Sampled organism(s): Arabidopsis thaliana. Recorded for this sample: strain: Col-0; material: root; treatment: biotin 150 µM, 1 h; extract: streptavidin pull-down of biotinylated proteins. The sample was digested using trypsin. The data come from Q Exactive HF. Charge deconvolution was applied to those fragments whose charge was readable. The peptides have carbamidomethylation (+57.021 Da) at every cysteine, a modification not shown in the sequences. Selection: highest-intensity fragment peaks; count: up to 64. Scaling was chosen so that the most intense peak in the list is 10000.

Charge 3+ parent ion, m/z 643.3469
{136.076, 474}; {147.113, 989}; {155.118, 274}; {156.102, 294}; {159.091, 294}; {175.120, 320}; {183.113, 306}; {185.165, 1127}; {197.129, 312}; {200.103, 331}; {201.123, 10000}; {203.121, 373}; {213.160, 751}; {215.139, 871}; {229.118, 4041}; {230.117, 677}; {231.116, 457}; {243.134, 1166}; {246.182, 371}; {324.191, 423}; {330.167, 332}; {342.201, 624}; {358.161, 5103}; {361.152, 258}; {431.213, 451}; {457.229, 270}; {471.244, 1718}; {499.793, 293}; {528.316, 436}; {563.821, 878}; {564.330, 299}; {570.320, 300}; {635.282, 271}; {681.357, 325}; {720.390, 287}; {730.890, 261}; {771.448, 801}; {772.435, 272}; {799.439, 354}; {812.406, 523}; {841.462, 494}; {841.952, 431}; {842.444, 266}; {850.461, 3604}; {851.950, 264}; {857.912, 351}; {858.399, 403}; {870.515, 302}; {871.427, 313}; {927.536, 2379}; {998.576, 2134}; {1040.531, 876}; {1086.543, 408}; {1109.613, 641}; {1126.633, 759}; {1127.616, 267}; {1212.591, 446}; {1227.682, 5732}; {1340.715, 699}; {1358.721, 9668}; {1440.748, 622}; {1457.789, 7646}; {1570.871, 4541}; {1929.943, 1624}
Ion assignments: y1 +K at 147.113, y2 +V at 246.182, y5 +PNA at 528.316, y7 +SR at 771.448, y8 +V at 870.515, y9 +G at 927.536, y10 +A at 998.576, y10^2 at 499.793, y11 +Q at 1126.633, y11^2 at 563.821, y12 +T at 1227.682, y13 +M at 1358.721, y14 +V at 1457.789, y15 +L at 1570.871, y16^2 +E at 850.461, b2 +DI at 229.118, b3 +E at 358.161, b4 +L at 471.244, y11-NH3 at 1109.613, y13-H2O at 1340.715, y14-H2O^2 at 720.390, y16-H2O^2 at 841.462, y16-NH3^2 at 841.952, a2 at 201.123, a3 at 330.167, int LV-CO at 185.165, int QA at 200.103, int VM-CO at 203.121, int LV at 213.160, int IE-CO at 215.139, int VM at 231.116, int IE at 243.134, int ELV-H2O at 324.191, int ELV at 342.201, int MTQ at 361.152
Interpretation: DIELVMTQAGVSRPNAVK
Posterior probability: 99%
Modifications: none
Theoretical neutral mass: 1927.0197 Da
Error: -0.4 ppm
Explained intensity: 85%
Bond coverage: 13 of 17
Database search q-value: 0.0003
Precursor neutral mass: 1927.019 Da
Order not shown by the fragments: D1-I2, S12-R13, P14-A16